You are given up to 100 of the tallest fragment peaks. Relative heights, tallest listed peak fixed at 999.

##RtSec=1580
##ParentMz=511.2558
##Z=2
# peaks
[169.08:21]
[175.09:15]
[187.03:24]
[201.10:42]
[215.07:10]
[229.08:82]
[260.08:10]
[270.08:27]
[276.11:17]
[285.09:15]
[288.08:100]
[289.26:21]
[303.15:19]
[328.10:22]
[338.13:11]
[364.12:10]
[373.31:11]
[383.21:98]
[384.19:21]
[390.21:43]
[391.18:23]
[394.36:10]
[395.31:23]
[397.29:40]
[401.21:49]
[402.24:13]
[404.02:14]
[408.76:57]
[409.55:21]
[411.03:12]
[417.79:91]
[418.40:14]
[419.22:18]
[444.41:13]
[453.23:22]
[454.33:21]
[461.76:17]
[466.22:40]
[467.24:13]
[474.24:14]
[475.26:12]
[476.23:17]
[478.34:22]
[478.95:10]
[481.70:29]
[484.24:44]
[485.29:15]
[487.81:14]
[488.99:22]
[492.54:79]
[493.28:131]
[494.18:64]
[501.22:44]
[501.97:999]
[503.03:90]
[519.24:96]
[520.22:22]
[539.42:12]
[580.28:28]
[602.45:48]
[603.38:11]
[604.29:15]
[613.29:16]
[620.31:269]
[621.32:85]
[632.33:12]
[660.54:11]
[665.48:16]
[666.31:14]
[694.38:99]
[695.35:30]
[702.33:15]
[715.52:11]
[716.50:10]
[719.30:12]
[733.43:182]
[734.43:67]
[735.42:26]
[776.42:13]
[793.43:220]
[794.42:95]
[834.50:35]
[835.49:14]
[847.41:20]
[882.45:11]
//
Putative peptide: VEVNNYQR
Estimated confidence: very strong
Other possibilities: -
PTMs: none | Formula: C43H68N14O15 | Intensity explained: 40% | Backbone bonds with an ion: 4 of 7 | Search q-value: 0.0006 | Organism: Thermaerobacillus caldiproteolyticus
Fragment assignments:
466.22: y3
580.28: y4
694.38: y5
793.43: y6
397.29: y6 2+
229.08: b2
328.10: b3
201.10: a2
501.97: precursor-H2O 2+
467.24: y3 13C
695.35: y5 13C
794.42: y6 13C

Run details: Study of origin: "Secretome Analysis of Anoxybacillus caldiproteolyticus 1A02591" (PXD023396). Source species: Thermaerobacillus caldiproteolyticus. The sample: strain: 1A02591; material: culture supernatant (secretome); medium: casein medium (0.3% casein, 0.2% yeast extract, artificial seawater, pH 7.5); time: 12 h growth at 55°C; extract: TCA/acetone precipitated proteins, trypsin digest; genome: JAEILW000000000. Protease used: trypsin. How were the spectra acquired? On LTQ Orbitrap Elite, using CID. MS2 resolution: low (0.5 m/z tolerance).